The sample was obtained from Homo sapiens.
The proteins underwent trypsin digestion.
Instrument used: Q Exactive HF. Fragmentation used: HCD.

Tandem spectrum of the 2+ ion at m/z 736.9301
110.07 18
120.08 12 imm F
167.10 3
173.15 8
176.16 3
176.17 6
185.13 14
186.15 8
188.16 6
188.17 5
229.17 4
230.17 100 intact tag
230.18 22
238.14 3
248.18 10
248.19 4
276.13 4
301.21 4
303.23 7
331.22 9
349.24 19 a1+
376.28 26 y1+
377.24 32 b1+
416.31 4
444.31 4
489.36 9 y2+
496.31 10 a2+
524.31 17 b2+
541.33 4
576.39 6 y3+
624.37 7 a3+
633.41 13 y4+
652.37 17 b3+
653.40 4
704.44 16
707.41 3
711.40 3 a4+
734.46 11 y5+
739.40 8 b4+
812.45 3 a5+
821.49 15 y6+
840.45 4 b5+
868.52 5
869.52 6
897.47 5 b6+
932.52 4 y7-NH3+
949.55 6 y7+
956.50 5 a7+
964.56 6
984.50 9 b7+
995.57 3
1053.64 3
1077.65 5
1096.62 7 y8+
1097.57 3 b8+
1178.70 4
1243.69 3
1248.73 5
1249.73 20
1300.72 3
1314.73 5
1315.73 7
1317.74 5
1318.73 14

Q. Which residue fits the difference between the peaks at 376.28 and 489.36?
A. gap=113.08; residue=leucine or isoleucine (L/I); residue mass=113.08

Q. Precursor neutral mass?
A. Subtract 1.00728 from the m/z and multiply the result by 2: 1471.846 Da.

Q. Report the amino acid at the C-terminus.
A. Lysine, K.

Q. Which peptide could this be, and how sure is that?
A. (+229.16)-FFQSTGSLK(+229.16)
Confidence in the match: 99%

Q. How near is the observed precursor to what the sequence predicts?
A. Calc. m/z 736.9293, error +1.1 ppm.

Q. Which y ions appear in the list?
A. y1, y2, y3, y4, y5, y6, y7 and y8.

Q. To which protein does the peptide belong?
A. DNA mismatch repair protein Msh3 (MSH3, P20585), residues 27 to 35.

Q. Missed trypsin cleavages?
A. The peptide contains none.